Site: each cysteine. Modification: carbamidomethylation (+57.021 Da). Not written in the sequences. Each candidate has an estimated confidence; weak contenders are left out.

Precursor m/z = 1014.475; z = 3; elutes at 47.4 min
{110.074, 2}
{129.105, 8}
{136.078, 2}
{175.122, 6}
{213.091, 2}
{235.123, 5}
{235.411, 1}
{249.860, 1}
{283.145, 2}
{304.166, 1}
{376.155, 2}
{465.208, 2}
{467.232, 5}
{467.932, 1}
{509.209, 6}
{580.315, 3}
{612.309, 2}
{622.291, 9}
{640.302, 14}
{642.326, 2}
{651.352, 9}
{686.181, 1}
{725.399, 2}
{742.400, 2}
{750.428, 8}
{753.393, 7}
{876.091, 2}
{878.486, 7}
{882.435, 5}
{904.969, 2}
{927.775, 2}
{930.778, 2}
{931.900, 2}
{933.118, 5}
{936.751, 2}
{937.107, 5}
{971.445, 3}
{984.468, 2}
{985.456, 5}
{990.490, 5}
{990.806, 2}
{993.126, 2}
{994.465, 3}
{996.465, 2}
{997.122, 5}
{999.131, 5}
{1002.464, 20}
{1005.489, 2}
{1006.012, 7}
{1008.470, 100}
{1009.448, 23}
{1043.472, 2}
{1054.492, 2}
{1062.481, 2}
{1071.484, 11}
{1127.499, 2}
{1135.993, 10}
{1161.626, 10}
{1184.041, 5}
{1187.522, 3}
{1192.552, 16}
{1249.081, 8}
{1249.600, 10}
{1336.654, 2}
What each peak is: 1008.470 is parent-H2O+++, 640.302 is b6-NH3, 1161.626 is y9, 1249.600 is y21++, 651.352 is y5, 750.428 is y6, 753.393 is b7-NH3, 878.486 is y7, 175.122 is y1, 235.123 is internal PH, 882.435 is b8-NH3, 1184.041 is y20-H2O++, 467.232 is y3, 1187.522 is b21-NH3++, 580.315 is y4, 1127.499 is y19-H2O++, 1054.492 is b10-NH3, 136.078 is Y immonium, 1043.472 is y17++, 931.900 is b17-H2O++, 110.074 is H immonium, 304.166 is y2
Call: QDGDKLLEGDECAPHSQPWQVALYER, very likely
Modifications: only the fixed ones
Formula: C131H197N37O45S
Explained intensity: 51%
Cleavages seen: 10 of 25
Species: Homo sapiens
Residues whose order the peaks leave open: Q1-K5, L6-G9, D10-Q17, P18-W19

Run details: The sample was sourced from Homo sapiens. Method used for fragmentation: HCD.